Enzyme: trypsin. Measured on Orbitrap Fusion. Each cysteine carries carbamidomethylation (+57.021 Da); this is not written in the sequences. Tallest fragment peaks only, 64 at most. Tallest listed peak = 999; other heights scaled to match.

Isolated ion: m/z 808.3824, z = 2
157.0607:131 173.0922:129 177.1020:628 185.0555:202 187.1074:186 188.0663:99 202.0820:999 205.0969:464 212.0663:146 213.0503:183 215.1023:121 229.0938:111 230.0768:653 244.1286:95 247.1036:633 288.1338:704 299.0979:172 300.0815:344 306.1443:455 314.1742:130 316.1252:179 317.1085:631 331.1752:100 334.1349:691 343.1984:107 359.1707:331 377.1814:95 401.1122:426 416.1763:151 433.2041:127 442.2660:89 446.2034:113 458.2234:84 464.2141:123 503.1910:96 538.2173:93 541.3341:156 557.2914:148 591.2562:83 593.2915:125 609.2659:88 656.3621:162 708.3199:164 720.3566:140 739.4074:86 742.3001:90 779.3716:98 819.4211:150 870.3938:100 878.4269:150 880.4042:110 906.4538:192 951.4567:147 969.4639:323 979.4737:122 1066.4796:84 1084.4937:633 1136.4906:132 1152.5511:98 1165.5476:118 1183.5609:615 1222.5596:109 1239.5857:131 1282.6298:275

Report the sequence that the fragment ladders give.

The precursor has m/z 808.3824 and charge 2+, which gives a neutral mass of 1614.750 Da.

Reading the y ions from the C-terminus, with water plus a proton (19.018) as the start:
y2 247.1036: +228.0858 = maybe M + P, or N + N; order not shown
y3 334.1349: +87.0313 = S
y4 433.2041: +99.0692 = V
y 1152.5511: +719.3470 = a stretch of undetermined residues
y 1239.5857: +87.0346 = S
From the end of the y ladder to the whole peptide (MH+): 376.17 = a stretch of undetermined residues

Start at 1.007 (a proton) and follow the b series from the N-terminus:
b2 205.0969: +204.0896 = maybe F + G; order not shown
b3 306.1443: +101.0474 = T
b4 377.1814: +71.0371 = A
b5 464.2141: +87.0327 = S
b7 742.3001: +278.0860 = maybe D + Y, or M + M(+15.99); order not shown
b8 870.3938: +128.0937 = K
b9 969.4639: +99.0701 = V
b10 1084.4937: +115.0298 = D
b11 1183.5609: +99.0672 = V
b12 1282.6298: +99.0689 = V
MH+ minus water minus the last b ion: 315.12 = maybe E + W; order not shown

From these steps alone: <204.0896>TAS<278.0860>KVDVVS<228.0858>.

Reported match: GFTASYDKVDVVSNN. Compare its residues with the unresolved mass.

The gap of 204.0896 is GF, calculated 204.090.
The gap of 278.0860 is YD, calculated 278.090.
The gap of 228.0858 is NN, calculated 228.086.
Total: 1614.753 Da calculated, 1614.750 Da from the precursor.

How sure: very high, 99%
Fragment ions: 202.0820 (int(SN)), 288.1338 (b(3)-H2O), 334.1349 (y(3)), 230.0768 (y(2)-NH3), 1084.4937 (b(10)), 247.1036 (y(2)), 317.1085 (y(3)-NH3), 177.1020 (a(2)), 1183.5609 (b(11)), 205.0969 (b(2)), 306.1443 (b(3)), 359.1707 (b(4)-H2O), 969.4639 (b(9)), 1282.6298 (b(12)), 187.1074 (int(VS)), 316.1252 (y(3)-H2O), 416.1763 (y(4)-NH3), 951.4567 (b(9)-H2O), 1239.5857 (y(11)), 173.0922 (int(TA)), 433.2041 (y(4)), 464.2141 (b(5)), 215.1023 (int(VD)), 1165.5476 (b(11)-H2O), 446.2034 (b(5)-H2O), 229.0938 (y(2)-H2O), 1222.5596 (y(11)-NH3), 343.1984 (int(DKV)), 870.3938 (b(8)), 1152.5511 (y(10)), 244.1286 (int(DK)), 377.1814 (b(4)), 742.3001 (b(7)), 442.2660 (int(KVDV)), 609.2659 (b(6)-H2O), 458.2234 (int(DKVD)), 1066.4796 (b(10)-H2O)